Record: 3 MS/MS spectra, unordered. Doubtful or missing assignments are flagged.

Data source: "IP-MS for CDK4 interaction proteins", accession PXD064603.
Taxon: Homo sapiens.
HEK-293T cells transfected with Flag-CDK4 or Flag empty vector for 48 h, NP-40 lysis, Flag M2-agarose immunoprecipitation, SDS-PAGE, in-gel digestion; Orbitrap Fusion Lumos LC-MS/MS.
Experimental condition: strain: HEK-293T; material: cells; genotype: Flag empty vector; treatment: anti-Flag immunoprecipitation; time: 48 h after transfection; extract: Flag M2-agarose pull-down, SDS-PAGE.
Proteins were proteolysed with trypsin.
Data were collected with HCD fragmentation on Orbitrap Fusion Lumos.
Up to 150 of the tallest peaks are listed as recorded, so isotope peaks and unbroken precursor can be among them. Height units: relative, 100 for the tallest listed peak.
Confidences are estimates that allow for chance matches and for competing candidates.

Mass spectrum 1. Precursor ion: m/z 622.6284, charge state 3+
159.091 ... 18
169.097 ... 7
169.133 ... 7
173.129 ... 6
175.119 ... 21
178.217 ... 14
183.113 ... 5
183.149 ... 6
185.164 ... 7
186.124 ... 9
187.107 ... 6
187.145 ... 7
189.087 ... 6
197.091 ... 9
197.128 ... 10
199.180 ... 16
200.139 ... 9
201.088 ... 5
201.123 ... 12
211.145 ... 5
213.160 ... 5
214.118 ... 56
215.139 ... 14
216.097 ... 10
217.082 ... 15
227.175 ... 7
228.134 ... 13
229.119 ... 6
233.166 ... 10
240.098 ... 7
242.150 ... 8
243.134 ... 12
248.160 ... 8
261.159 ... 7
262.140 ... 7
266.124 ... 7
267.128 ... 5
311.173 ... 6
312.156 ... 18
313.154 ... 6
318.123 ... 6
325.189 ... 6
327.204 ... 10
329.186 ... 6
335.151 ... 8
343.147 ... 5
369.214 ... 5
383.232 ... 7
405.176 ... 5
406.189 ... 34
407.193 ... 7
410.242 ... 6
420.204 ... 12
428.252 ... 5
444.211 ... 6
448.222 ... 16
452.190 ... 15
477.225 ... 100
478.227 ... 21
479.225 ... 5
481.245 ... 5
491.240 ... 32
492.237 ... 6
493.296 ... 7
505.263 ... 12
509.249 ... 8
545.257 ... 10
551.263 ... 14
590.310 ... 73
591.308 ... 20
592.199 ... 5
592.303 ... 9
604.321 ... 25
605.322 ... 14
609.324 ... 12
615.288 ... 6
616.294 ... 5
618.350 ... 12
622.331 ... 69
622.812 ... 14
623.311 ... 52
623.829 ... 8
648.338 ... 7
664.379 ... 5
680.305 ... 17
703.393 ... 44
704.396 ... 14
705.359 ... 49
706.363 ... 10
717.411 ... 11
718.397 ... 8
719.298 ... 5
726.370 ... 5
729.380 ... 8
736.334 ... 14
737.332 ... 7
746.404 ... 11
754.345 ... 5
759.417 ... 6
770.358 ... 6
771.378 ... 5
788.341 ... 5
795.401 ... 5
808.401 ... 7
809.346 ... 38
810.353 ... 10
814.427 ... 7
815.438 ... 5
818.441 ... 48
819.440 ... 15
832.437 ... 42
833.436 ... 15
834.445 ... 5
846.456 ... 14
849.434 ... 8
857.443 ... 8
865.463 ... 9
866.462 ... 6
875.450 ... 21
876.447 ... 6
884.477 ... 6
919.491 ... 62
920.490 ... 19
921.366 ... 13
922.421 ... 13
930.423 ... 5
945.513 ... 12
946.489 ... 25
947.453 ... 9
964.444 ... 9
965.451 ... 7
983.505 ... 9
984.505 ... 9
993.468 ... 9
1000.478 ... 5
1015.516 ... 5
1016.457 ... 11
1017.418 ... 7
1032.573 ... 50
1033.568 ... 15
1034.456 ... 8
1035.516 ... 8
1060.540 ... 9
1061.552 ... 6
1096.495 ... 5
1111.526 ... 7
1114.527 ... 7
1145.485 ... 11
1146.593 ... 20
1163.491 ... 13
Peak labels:
mz,ion
175.119,y1
189.087,a2
217.082,b2
312.156,b3-H2O
318.123,y2-NH3
335.151,y2
406.189,y3
407.193,y3+i
444.211,b4
477.225,y4
478.227,y4+i
545.257,b5
590.310,y5
591.308,y5+i
703.393,y6
704.396,y6+i
814.427,y7-H2O
832.437,y7
833.436,y7+i
834.445,y7+2i
921.366,b8
945.513,y8
1017.418,b9-NH3
1034.456,b9
1060.540,y9
1061.552,y9+i
1145.485,b10-H2O
1163.491,b10
Suggested sequence: DTINTSC[+71.0371]DIELLAAC[+57.0215]R
Chance of being right: 70%
Neutral mass: 1864.863 Da

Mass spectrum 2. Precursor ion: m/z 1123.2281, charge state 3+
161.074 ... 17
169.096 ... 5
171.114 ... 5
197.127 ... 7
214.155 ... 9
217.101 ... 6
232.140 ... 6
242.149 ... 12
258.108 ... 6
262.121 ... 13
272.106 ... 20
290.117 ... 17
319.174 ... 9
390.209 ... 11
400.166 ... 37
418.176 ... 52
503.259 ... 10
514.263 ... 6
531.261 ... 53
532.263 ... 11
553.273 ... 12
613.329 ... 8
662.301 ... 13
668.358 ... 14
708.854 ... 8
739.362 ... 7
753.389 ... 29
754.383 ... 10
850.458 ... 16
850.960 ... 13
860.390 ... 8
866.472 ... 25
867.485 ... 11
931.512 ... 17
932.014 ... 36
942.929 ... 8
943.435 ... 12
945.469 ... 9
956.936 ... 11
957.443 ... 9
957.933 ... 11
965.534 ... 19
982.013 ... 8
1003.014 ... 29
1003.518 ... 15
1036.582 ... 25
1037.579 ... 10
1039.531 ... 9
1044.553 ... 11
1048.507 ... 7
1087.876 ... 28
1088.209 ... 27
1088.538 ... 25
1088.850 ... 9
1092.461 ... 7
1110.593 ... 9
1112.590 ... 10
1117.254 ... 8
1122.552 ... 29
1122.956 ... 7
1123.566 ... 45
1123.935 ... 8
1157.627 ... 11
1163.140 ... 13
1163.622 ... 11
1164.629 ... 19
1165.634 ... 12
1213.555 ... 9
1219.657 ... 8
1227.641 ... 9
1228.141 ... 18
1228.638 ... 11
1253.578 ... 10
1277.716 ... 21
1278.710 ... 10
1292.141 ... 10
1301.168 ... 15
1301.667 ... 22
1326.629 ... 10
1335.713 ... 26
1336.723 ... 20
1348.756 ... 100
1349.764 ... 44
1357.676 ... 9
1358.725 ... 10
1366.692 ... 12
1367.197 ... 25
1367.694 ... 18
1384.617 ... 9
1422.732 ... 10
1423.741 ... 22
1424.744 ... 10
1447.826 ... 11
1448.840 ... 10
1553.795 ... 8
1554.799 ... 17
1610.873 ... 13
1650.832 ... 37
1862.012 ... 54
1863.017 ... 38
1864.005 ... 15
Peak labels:
mz,ion
232.140,y2
319.174,y3
390.209,y4
553.273,y5
753.389,y7
866.472,y8
965.534,y9
1036.582,y10
1037.579,y10+i
1164.629,y11
1165.634,y11+i
1227.641,y23-H2O^2
1228.141,y23-H2O^2+i
1228.638,y23-H2O^2+2i
1277.716,y12
1278.710,y12+i
1301.168,y24-H2O^2
1301.667,y24-H2O^2+i
1348.756,y13
1349.764,y13+i
1447.826,y14
1448.840,y14+i
1554.799,y28^2
1610.873,y15
Suggested sequence: KMTQIM[+15.9949]FEAFNTPAMYVAIQAVLSLYASGR
Chance of being right: 45%
Other possibilities: KMTQIMFEAFNTPAM[+15.9949]YVAIQAVLSLYASGR [25%]; KM[+15.9949]TQIMFEAFNTPAMYVAIQAVLSLYASGR [20%]
These differ only in where the modification sits.
Source protein: Beta-actin-like protein 2 (ACTBL2, Q562R1) | Neutral mass: 3366.662 Da

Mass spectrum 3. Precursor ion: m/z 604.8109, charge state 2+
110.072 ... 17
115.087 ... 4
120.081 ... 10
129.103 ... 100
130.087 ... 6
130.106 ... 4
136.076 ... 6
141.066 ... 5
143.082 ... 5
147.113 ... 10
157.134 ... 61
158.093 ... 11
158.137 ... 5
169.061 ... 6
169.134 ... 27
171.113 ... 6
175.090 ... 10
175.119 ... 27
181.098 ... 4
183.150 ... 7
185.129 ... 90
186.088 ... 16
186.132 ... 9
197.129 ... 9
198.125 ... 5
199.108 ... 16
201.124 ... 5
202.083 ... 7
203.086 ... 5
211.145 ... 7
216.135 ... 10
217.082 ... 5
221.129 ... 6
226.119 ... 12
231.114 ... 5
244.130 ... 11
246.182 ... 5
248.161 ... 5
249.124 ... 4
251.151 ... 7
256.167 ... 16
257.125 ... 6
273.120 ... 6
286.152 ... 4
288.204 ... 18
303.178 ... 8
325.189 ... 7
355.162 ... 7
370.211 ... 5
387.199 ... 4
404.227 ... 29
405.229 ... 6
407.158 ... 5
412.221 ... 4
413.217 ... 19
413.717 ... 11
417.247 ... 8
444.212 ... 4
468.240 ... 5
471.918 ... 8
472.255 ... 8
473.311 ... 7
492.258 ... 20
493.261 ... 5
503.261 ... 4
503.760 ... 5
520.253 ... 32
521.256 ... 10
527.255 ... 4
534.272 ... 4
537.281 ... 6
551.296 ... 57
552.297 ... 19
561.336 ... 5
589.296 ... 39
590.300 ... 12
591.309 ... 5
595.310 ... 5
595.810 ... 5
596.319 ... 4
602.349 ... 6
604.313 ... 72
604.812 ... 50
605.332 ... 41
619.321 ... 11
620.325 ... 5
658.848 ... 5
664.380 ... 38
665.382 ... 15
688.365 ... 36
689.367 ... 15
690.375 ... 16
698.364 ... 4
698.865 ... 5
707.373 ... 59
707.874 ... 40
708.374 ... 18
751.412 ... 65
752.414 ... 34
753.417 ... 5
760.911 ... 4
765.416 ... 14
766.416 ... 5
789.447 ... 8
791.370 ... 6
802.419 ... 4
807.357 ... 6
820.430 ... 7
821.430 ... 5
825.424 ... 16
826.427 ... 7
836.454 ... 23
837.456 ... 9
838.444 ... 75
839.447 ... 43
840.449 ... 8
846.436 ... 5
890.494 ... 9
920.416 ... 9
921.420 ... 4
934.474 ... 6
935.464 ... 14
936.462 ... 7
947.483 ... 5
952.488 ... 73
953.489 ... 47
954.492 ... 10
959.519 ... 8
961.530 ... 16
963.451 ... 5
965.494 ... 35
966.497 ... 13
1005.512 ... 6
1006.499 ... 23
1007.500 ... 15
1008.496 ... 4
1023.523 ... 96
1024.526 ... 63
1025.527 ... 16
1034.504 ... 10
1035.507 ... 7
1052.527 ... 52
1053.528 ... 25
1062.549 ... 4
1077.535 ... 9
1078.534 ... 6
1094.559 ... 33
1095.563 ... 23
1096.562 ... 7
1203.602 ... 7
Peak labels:
mz,ion
129.103,a1
130.087,y1-NH3
130.106,a1+i
136.076,Y immonium
147.113,y1
216.135,a2
226.119,b2-H2O
244.130,b2
246.182,y2
355.162,b3-H2O
444.212,b4
473.311,y4
595.810,parent-H2O^2
602.349,y5
604.812,parent^2
765.416,y6
766.416,y6+i
836.454,y7
837.456,y7+i
947.483,y8-H2O
963.451,b8
965.494,y8
966.497,y8+i
1052.527,y9
1053.528,y9+i
Suggested sequence: [+57.0215]-VSEAYENLVK
Chance of being right: 65%
Neutral mass: 1207.607 Da